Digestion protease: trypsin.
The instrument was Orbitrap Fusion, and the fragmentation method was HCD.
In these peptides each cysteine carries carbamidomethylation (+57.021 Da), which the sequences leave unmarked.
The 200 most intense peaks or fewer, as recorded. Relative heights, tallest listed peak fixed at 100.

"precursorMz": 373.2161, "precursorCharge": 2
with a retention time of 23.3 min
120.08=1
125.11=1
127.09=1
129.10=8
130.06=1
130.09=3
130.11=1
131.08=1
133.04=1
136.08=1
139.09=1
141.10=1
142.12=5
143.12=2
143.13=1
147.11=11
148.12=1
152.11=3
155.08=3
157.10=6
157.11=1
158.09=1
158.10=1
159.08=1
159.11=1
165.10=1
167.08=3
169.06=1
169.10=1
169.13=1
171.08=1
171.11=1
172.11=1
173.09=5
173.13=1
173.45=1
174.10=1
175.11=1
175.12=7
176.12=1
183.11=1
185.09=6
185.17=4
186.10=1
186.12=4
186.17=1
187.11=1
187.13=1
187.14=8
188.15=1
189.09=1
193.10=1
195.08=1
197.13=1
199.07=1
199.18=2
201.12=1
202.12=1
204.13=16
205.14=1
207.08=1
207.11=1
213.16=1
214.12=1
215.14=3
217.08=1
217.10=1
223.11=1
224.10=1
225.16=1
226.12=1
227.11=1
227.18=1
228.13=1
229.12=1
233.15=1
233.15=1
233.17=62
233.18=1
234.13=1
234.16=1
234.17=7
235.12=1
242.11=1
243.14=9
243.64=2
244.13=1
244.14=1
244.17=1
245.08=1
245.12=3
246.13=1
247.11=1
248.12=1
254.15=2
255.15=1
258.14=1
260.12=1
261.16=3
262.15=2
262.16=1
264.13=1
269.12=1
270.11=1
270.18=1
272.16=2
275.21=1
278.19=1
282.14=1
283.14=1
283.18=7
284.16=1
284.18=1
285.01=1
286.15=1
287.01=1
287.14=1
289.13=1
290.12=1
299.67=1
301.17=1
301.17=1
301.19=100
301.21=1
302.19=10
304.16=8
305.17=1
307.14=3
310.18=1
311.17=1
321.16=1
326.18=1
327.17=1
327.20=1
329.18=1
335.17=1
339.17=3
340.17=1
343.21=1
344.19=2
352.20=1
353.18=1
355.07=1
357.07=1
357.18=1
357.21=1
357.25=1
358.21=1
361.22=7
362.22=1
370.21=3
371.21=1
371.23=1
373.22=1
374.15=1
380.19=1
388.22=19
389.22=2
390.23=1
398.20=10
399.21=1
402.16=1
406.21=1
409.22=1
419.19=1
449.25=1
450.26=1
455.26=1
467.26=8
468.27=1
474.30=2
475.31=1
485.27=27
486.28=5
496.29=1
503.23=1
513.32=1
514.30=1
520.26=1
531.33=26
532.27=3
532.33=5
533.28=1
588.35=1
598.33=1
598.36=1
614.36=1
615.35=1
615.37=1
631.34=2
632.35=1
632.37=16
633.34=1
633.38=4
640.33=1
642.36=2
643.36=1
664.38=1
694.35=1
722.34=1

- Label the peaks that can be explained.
  147.11 y1 +K
204.13 y2 +G
301.19 y3 +P
388.22 y4 +S
485.27 y5 +P
243.14 y5^2
598.36 y6 +I
261.16 b2 +FI
129.10 y1-H2O
130.09 y1-NH3
186.12 y2-H2O
187.11 y2-NH3
283.18 y3-H2O
284.16 y3-NH3
370.21 y4-H2O
467.26 y5-H2O
234.13 y5-H2O^2
233.17 a2
127.09 internal PG-CO
155.08 internal PG
157.10 internal PS-CO
167.08 internal PS-H2O
185.09 internal PS
224.10 internal SPG-H2O
242.11 internal SPG
264.13 internal PSP-H2O
282.14 internal PSP
339.17 internal PSPG
120.08 Imm-F
130.11 y1-H2O M+1
148.12 y1 M+1
158.10 internal PS-CO M+1
186.10 internal PS M+1
187.13 y2-H2O M+1
205.14 y2 M+1
243.64 y5^2 M+1
262.16 b2 M+1
284.18 y3-H2O M+1
302.19 y3 M+1
340.17 internal PSPG M+1
371.21 y4-H2O M+1
389.22 y4 M+1
468.27 y5-H2O M+1
486.28 y5 M+1

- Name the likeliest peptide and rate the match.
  {"FIPSPGK": 0.99}

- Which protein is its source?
  Biotin carboxylase (accC, A0A2D3W5Q5, Sulfurospirillum cavolei), residues 347 to 353 (other genes whose proteins hold it: 1).

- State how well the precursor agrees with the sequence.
  The m/z should be 373.2158 in theory, so the error is +0.8 ppm.

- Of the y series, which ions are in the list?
  y1, y2, y3, y4, y5 and y6.

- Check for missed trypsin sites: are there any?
  None present.